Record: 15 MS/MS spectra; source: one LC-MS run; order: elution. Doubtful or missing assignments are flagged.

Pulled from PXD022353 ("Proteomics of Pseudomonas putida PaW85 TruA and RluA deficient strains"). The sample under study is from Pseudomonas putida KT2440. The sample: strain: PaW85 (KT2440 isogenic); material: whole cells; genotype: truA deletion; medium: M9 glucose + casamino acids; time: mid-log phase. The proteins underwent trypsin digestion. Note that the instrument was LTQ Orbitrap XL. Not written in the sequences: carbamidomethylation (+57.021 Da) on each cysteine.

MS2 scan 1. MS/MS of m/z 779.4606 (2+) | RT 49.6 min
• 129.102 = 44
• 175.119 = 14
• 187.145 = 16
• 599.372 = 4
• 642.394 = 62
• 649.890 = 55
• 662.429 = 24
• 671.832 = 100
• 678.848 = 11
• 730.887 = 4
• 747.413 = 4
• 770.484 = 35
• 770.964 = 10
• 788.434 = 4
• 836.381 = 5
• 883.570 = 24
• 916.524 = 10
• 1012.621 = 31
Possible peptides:
  MKTGKELKPGTVLR: 0.30
  MKTGKELKPGTVIR: 0.30
  MKTGKEIKPGTVLR: 0.30
Leucine and isoleucine cannot be told apart here.
Observed mass: 1556.907 Da
Peaks accounted for under the best match: y(1) 175.119, y(11)++ 599.372, y(6) 642.394, y(12)++ 649.890, y(7) 770.484, b(7) 788.434, y(8) 883.570, b(8) 916.524, y(9) 1012.621

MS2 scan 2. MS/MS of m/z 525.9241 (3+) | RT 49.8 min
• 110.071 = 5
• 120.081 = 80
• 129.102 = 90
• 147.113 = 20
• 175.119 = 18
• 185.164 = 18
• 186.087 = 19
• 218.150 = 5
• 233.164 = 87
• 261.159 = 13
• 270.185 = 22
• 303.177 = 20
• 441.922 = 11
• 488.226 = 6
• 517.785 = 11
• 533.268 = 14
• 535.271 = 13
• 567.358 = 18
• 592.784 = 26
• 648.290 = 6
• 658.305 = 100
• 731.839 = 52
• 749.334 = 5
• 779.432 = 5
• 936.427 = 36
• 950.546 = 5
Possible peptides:
  LFMDKAEADRHDK: 0.90
Mass error: -0.4 ppm
Share of listed intensity explained: 70%
Observed mass: 1574.750 Da
Peaks accounted for: immonium H 110.071, immonium F 120.081, y(1)-H2O 129.102, y(1) 147.113, a(2) 233.164, b(2) 261.159, y(12)+++ 488.226, y(9)++ 535.271, y(10)++ 592.784, y(11)++ 658.305, y(12)++ 731.839

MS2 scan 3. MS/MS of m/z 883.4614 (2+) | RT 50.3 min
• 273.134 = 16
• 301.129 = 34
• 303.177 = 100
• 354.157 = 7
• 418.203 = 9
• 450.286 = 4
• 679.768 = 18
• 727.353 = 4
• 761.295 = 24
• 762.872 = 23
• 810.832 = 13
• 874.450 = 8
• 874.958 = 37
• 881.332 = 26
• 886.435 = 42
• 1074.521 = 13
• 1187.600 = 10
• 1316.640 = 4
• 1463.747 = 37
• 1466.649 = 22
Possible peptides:
  KLAHELNGELKDDQR: 0.99
Mass error: -2.0 ppm
Share of listed intensity explained: 46%
Observed mass: 1764.908 Da
Peaks accounted for: y(2) 303.177, y(3) 418.203, y(12)++ 727.353, y(13)++ 762.872, precursor-H2O++ 874.450, y(9) 1074.521, y(10) 1187.600, y(11) 1316.640, b(13) 1463.747

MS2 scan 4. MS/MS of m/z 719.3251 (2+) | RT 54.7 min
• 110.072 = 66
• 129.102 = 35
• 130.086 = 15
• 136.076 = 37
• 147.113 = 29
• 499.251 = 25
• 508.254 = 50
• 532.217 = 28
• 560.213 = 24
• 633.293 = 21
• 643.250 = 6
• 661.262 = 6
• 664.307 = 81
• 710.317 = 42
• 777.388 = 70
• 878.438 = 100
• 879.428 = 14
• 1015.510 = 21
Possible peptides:
  GDSYHTIGGTNGMK: 0.90
Mass error: +0.2 ppm
Share of listed intensity explained: 98%
Observed mass: 1436.636 Da
Peaks accounted for: immonium H 110.072, y(1)-H2O 129.102, y(1)-NH3 130.086, immonium Y 136.076, y(1) 147.113, y(10)-H2O++ 499.251, y(10)++ 508.254, a(5) 532.217, b(5) 560.213, y(12)++ 633.293, b(6)-H2O 643.250, b(6) 661.262, y(7) 664.307, precursor-H2O++ 710.317, y(8) 777.388, y(9) 878.438, y(10) 1015.510

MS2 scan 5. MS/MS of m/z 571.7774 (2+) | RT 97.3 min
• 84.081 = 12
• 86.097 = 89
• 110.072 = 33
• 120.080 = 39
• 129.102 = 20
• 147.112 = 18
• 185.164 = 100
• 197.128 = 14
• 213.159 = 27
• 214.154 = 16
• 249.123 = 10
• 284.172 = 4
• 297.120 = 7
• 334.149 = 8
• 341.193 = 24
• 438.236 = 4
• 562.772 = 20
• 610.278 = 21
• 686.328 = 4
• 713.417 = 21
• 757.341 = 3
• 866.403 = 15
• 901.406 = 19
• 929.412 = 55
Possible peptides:
  QLGSFGDGYAK: 0.99
Mass error: -0.1 ppm
Share of listed intensity explained: 45%
Observed mass: 1141.540 Da
Peaks accounted for: immonium K-NH3 84.081, immonium L/I 86.097, immonium F 120.080, y(1)-H2O 129.102, y(1) 147.112, a(2) 214.154, y(4) 438.236, precursor-H2O++ 562.772, y(6) 610.278, y(7) 757.341, y(9) 901.406

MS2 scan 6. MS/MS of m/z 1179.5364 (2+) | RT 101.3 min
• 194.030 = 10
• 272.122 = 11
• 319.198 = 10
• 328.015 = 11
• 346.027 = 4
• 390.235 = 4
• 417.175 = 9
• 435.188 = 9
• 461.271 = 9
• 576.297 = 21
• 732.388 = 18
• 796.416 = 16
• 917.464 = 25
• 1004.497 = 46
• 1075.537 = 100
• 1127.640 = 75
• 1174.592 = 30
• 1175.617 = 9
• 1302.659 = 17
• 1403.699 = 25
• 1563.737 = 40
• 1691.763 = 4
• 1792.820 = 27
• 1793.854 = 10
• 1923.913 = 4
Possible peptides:
  EAAYMTQCTQVASGQGVDAATAK: 0.99
Mass error: -1.9 ppm
Share of listed intensity explained: 75%
Observed mass: 2357.058 Da
Peaks accounted for: b(3) 272.122, y(3) 319.198, y(4) 390.235, b(4)-H2O 417.175, b(4) 435.188, y(5) 461.271, y(6) 576.297, y(8) 732.388, y(10) 917.464, y(11) 1004.497, y(12) 1075.537, y(13) 1174.592, y(14) 1302.659, y(15) 1403.699, y(16) 1563.737, y(18) 1792.820, y(19) 1923.913

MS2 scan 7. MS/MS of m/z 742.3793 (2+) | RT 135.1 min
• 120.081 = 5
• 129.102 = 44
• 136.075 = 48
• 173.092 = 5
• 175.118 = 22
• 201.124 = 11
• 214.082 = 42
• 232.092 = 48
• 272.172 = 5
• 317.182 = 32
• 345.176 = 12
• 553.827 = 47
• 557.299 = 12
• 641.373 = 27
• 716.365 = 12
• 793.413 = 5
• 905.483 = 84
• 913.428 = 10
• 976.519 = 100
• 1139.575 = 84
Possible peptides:
  SSGLYAYTAINAPR: 0.99
Mass error: -1.8 ppm
Share of listed intensity explained: 78%
Observed mass: 1482.744 Da
Peaks accounted for: immonium Y 136.075, int. TA 173.092, y(1) 175.118, b(3)-H2O 214.082, b(3) 232.092, y(2) 272.172, a(4) 317.182, b(4) 345.176, y(6) 641.373, y(8) 905.483, y(9) 976.519, y(10) 1139.575

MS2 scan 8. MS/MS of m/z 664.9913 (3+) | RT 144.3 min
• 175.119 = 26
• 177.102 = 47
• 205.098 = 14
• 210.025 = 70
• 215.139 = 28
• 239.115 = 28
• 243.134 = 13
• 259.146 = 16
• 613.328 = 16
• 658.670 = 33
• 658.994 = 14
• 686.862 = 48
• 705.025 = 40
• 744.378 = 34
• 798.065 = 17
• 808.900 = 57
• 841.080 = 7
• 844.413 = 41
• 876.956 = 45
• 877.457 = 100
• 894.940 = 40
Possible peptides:
  GFTAEDFAFSHPGGALGRR: 0.90
Mass error: -4.1 ppm
Share of listed intensity explained: 46%
Observed mass: 1991.952 Da
Peaks accounted for: y(1) 175.119, a(2) 177.102, b(2) 205.098, y(12)++ 613.328, precursor-H2O+++ 658.994, y(13)++ 686.862, y(14)++ 744.378, y(15)++ 808.900, y(16)++ 844.413, y(17)++ 894.940

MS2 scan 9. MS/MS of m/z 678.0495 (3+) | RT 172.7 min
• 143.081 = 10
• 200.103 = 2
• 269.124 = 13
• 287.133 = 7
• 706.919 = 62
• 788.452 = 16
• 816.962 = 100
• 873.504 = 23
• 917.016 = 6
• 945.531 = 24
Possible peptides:
  AAGSIGYPLVVRPSYVLGGR: 0.90
Mass error: +0.1 ppm
Share of listed intensity explained: 100%
Observed mass: 2031.127 Da
Peaks accounted for: b(2) 143.081, b(3) 200.103, b(4)-H2O 269.124, b(4) 287.133, y(13)++ 706.919, y(14)++ 788.452, y(15)++ 816.962, y(16)++ 873.504, y(17)++ 917.016, y(18)++ 945.531

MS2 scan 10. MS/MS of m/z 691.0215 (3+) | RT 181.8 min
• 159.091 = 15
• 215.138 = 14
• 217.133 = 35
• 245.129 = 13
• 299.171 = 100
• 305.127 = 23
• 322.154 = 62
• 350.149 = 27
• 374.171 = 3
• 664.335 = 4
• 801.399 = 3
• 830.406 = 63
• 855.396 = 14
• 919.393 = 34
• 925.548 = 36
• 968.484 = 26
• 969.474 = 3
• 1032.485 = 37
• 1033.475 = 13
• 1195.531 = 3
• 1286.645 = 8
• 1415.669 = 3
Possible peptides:
  LGQIPFEGSLDLHGMTVEK: 0.90
Mass error: -1.4 ppm
Share of listed intensity explained: 34%
Observed mass: 2070.043 Da
Peaks accounted for: b(3) 299.171, int. PFE 374.171, y(6) 664.335, y(7) 801.399, y(15)++ 830.406, y(12) 1286.645, y(13) 1415.669

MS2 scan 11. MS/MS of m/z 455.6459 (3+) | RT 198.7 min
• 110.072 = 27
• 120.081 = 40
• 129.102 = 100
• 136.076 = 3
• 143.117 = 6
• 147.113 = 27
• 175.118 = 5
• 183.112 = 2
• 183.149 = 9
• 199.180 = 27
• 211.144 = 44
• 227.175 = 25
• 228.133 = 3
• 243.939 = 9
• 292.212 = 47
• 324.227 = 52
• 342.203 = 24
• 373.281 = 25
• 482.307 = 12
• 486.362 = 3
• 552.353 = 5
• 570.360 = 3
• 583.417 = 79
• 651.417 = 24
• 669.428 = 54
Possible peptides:
  AGVKLTVLPLLLK: 0.99
Mass error: -0.6 ppm
Share of listed intensity explained: 80%
Observed mass: 1363.916 Da
Peaks accounted for: y(1)-H2O 129.102, y(1) 147.113, int. LP-CO 183.149, int. LL-CO 199.180, int. LP 211.144, int. LL 227.175, b(3) 228.133, y(5)++ 292.212, int. LPL 324.227, y(3) 373.281, y(4) 486.362, b(6)-H2O 552.353, b(6) 570.360, y(5) 583.417, b(7)-H2O 651.417, b(7) 669.428

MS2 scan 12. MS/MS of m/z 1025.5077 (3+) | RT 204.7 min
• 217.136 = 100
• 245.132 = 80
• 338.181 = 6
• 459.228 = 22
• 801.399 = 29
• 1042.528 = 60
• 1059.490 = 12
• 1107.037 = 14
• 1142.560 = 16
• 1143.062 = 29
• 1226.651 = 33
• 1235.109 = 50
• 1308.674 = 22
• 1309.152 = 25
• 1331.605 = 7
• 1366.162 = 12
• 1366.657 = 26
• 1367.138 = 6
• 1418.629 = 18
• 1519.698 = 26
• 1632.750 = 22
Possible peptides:
  MIVDFGQAEPLQILTSSGQSGNPASAHYR: 0.99
Mass error: +2.8 ppm
Share of listed intensity explained: 86%
Observed mass: 3073.501 Da
Peaks accounted for: a(2) 217.136, b(2) 245.132, y(2) 338.181, b(4) 459.228, y(7) 801.399, y(20)++ 1042.528, y(10) 1059.490, y(21)++ 1107.037, y(22)++ 1142.560, y(22)++ iso1 1143.062, y(24)++ 1235.109, y(13) 1331.605, y(26)++ 1366.162, y(26)++ iso1 1366.657, y(14) 1418.629, y(15) 1519.698, y(16) 1632.750

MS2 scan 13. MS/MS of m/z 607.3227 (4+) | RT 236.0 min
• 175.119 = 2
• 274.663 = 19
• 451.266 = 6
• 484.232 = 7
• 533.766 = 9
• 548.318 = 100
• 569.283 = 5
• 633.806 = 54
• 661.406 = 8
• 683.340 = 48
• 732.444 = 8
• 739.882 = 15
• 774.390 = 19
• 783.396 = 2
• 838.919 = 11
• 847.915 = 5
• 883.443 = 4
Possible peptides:
  TLDRDAASHVAEVLSEALPYIR: 0.99
Mass error: +0.6 ppm
Share of listed intensity explained: 100%
Observed mass: 2425.262 Da
Peaks accounted for: y(1) 175.119, y(4)++ 274.663, y(3) 451.266, b(9)++ 484.232, b(10)++ 533.766, y(4) 548.318, b(11)++ 569.283, b(12)++ 633.806, y(5) 661.406, b(13)++ 683.340, y(6) 732.444, b(14)++ 739.882, b(15)-H2O++ 774.390, b(15)++ 783.396, b(16)-H2O++ 838.919, b(16)++ 847.915, b(17)++ 883.443

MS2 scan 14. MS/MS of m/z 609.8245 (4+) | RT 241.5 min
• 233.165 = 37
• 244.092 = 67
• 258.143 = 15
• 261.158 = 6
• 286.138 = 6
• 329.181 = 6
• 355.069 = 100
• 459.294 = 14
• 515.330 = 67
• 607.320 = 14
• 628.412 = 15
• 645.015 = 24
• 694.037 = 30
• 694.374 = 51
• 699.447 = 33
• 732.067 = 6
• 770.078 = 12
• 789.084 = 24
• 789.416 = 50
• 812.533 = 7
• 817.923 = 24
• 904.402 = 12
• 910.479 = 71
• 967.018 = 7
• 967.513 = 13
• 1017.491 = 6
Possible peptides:
  AGDLFIGKEEASLRDIFDALQK: 0.90
Mass error: -0.3 ppm
Share of listed intensity explained: 65%
Observed mass: 2435.269 Da
Peaks accounted for: int. LF-CO 233.165, b(3) 244.092, y(2)-NH3 258.143, int. LF 261.158, int. GDL 286.138, y(4) 459.294, y(16)+++ 607.320, y(17)+++ 645.015, y(18)+++ 694.037, y(18)+++ iso1 694.374, y(20)+++ 770.078, y(21)+++ 789.084, y(21)+++ iso1 789.416, y(14)++ 817.923, y(16)++ 910.479, y(17)++ 967.018, y(17)++ iso1 967.513

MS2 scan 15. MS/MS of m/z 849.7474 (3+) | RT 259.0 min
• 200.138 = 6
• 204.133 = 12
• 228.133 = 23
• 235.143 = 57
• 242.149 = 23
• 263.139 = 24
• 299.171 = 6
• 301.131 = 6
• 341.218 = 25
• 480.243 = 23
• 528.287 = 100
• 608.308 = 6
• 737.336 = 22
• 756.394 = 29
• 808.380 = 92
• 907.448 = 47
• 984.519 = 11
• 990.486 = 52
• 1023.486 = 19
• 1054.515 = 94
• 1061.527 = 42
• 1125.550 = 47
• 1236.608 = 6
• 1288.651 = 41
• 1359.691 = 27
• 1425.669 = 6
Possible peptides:
  YVEAFWNLVNWAFVAEQFEGK: 0.99
Mass error: -2.6 ppm
Share of listed intensity explained: 58%
Observed mass: 2546.220 Da
Peaks accounted for: int. NL-CO 200.138, y(2) 204.133, int. NL 228.133, a(2) 235.143, b(2) 263.139, int. WN 301.131, y(4) 480.243, y(5) 608.308, y(6) 737.336, y(7) 808.380, y(8) 907.448, b(8) 1023.486, y(9) 1054.515, y(10) 1125.550, b(10) 1236.608, y(12) 1425.669